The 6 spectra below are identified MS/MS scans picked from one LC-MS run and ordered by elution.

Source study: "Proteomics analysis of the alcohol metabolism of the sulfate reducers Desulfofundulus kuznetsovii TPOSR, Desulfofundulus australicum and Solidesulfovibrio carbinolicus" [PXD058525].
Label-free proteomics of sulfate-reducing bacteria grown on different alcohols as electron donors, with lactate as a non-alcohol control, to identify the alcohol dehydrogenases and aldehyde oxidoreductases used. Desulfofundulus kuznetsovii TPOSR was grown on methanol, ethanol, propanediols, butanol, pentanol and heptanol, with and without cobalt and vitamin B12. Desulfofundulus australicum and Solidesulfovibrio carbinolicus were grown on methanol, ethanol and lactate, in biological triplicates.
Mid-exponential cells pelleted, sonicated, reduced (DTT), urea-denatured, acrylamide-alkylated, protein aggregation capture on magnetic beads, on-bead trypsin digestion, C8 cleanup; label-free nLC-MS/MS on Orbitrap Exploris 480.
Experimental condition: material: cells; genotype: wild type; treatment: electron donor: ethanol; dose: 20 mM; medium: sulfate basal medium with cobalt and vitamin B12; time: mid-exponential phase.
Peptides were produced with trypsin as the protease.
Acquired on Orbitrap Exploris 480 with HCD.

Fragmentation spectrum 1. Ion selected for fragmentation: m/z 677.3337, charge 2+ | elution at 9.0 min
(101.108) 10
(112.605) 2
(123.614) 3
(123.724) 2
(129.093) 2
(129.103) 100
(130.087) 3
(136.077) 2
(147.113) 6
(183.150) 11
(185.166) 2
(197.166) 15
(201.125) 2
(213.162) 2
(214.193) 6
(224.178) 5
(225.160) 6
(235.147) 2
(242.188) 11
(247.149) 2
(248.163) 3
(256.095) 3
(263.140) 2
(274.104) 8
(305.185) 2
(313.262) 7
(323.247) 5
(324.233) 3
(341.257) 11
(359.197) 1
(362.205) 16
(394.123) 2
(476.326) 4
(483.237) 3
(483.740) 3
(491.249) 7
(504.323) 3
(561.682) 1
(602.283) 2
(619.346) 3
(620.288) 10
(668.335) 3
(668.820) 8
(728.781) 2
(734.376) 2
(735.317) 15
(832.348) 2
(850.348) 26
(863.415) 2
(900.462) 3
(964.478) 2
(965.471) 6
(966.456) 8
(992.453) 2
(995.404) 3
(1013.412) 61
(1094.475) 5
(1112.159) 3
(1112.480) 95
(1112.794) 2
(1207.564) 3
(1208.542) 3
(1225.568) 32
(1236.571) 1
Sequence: KIVYDDEEGGTK (99%)
Peak assignments:
147.113	y1
248.163	y2
305.185	y3
362.205	y4
491.249	y5
620.288	y6
735.317	y7
850.348	y8
1013.412	y9
1112.480	y10
1225.568	y11
242.188	b2
341.257	b3
504.323	b4
619.346	b5
734.376	b6
863.415	b7
992.453	b8
1207.564	b11
129.103	y1-18
130.087	y1-17
602.283	y6-18
832.348	y8-18
995.404	y9-18
1094.475	y10-18
1208.542	y11-17
224.178	b2-18
225.160	b2-17
323.247	b3-18
324.233	b3-17
101.108	a1
214.193	a2
313.262	a3
476.326	a4
668.335	precursor-18^2
668.820	precursor-17^2
185.166	int IV-28
213.162	int IV
235.147	int VY-28
263.140	int VY
136.077	Imm-Y

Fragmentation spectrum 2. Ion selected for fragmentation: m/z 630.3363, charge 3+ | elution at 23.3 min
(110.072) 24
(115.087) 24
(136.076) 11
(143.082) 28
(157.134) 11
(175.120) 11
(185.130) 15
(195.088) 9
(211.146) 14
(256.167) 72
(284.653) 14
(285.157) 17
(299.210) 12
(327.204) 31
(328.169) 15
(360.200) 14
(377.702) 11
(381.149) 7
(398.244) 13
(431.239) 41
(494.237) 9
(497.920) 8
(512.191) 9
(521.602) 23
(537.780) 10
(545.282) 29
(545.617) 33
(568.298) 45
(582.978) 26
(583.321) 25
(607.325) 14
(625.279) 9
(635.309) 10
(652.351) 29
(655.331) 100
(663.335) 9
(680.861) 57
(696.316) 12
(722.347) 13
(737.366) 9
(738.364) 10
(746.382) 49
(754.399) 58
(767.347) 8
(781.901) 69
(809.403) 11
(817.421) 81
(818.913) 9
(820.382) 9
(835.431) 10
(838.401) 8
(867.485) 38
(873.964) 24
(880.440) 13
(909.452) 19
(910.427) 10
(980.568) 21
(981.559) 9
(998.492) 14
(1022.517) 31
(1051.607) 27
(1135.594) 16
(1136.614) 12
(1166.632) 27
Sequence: AALAAMGHDALLVSHAANR (99%)
Peak assignments:
175.120	y1
360.200	y3
431.239	y4
568.298	y5
284.653	y5^2
655.331	y6
328.169	y6^2
754.399	y7
377.702	y7^2
867.485	y8
980.568	y9
1051.607	y10
1166.632	y11
652.351	y12^2
680.861	y13^2
746.382	y14^2
781.901	y15^2
817.421	y16^2
545.282	y16^3
873.964	y17^2
582.978	y17^3
143.082	b2
256.167	b3
327.204	b4
398.244	b5
1022.517	b11
1135.594	b12
737.366	y7-17
820.382	b9-18
115.087	a2
299.210	a4
157.134	int AL-28
185.130	int AL
195.088	int GH
110.072	Imm-H
545.617	y16^3 isotope

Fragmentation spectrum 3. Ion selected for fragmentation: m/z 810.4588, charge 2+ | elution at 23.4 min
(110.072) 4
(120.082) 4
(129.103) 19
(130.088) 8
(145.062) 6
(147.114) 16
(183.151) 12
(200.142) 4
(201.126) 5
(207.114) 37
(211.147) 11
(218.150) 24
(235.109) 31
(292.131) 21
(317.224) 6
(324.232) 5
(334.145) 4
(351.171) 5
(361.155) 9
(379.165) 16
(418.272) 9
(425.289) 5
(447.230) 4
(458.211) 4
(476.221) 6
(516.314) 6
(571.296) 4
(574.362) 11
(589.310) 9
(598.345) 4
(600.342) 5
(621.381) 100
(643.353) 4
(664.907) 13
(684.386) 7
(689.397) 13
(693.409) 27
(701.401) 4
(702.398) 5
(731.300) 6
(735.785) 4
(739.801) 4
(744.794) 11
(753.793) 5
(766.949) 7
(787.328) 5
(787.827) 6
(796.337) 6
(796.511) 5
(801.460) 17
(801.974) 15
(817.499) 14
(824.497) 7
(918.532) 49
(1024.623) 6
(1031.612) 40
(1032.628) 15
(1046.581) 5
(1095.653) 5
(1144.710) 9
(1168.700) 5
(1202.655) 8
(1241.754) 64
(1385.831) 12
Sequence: SFGSPIITKDGVTVAK (99%)
Peak assignments:
147.114	y1
218.150	y2
317.224	y3
418.272	y4
574.362	y6
689.397	y7
817.499	y8
918.532	y9
1031.612	y10
516.314	y10^2
1144.710	y11
1241.754	y12
621.381	y12^2
664.907	y13^2
1385.831	y14
693.409	y14^2
766.949	y15^2
235.109	b2
292.131	b3
379.165	b4
476.221	b5
589.310	b6
702.398	b7
1046.581	b10
1202.655	b12
129.103	y1-18
130.088	y1-17
200.142	y2-18
201.126	y2-17
361.155	b4-18
458.211	b5-18
571.296	b6-18
684.386	b7-18
643.353	b13-18^2
207.114	a2
351.171	a4
801.460	precursor-18^2
145.062	int GS
183.151	int PI-28
211.147	int PI
324.232	int PII
120.082	Imm-F

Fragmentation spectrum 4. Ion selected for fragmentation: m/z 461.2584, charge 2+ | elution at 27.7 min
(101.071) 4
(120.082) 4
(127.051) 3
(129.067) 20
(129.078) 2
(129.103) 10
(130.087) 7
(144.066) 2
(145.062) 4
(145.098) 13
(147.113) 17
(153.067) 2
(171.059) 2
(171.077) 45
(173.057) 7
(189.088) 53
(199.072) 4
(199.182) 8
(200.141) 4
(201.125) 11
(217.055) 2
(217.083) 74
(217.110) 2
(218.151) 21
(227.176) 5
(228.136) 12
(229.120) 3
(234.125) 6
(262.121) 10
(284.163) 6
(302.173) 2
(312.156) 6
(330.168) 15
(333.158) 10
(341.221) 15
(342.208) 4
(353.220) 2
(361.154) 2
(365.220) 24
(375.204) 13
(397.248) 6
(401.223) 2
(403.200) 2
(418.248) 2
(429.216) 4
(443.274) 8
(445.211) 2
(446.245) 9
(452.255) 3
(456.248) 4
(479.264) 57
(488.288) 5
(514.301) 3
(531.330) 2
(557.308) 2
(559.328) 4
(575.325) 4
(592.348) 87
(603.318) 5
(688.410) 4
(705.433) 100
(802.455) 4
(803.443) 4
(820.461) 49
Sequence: TDLLNFAK (99%)
Peak assignments:
147.113	y1
218.151	y2
365.220	y3
479.264	y4
592.348	y5
705.433	y6
353.220	y6^2
820.461	y7
217.083	b2
330.168	b3
129.103	y1-18
130.087	y1-17
200.141	y2-18
201.125	y2-17
575.325	y5-17
688.410	y6-17
802.455	y7-18
199.072	b2-18
312.156	b3-18
189.088	a2
302.173	a3
452.255	precursor-18^2
199.182	int LL-28
227.176	int LL
228.136	int LN
229.120	int DL
234.125	int NF-28
262.121	int NF
333.158	int NFA
341.221	int LLN
375.204	int LNF
446.245	int LNFA
456.248	int DLLN
488.288	int LLNF
120.082	Imm-F

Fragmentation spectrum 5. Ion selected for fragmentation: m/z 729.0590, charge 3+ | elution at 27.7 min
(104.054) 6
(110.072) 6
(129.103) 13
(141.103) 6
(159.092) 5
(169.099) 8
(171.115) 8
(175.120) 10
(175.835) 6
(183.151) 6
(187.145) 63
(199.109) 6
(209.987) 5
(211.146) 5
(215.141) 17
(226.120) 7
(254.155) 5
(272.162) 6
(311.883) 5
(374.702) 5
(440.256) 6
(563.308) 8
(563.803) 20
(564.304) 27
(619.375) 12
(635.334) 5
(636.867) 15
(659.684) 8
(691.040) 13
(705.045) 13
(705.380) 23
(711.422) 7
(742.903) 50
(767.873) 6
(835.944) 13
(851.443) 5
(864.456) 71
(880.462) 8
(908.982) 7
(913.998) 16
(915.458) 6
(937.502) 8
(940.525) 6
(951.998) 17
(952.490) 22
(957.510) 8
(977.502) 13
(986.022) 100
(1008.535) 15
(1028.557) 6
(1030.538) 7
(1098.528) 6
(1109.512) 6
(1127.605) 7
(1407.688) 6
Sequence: TIGSVGWPDLTRPGEPPHLR (99%)
Peak assignments:
175.120	y1
619.375	y5
636.867	y11^2
742.903	y13^2
835.944	y14^2
864.456	y15^2
913.998	y16^2
957.510	y17^2
986.022	y18^2
215.141	b2
272.162	b3
977.502	y18-17^2
254.155	b3-18
440.256	b5-18
1008.535	b10-18
187.145	a2
171.115	int IG
110.072	Imm-H
159.092	Imm-W

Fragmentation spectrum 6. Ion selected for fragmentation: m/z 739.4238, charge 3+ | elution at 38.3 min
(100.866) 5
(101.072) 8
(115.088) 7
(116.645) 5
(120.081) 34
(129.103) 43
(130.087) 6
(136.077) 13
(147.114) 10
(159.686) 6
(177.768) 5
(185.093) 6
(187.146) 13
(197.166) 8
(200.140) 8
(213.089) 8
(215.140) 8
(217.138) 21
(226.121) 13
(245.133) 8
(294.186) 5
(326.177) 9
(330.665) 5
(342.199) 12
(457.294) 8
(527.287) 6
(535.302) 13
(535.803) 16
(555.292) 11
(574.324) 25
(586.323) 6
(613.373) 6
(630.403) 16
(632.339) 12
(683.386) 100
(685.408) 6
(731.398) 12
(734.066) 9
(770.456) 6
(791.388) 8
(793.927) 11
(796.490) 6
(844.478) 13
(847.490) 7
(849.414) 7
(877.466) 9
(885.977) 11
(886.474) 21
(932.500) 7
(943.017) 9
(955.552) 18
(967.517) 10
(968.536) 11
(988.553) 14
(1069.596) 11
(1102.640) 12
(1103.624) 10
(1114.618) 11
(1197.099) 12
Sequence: KILFQPLDFFGNLPEGRPK (90%)
Peak assignments:
147.114	y1
457.294	y4
586.323	y5
683.386	y6
342.199	y6^2
796.490	y7
967.517	y9
1114.618	y10
793.927	y14^2
630.403	b5
955.552	b8
1102.640	b9
129.103	y1-18
130.087	y1-17
613.373	b5-17
326.177	int PLD
101.072	Imm-Q
120.081	Imm-F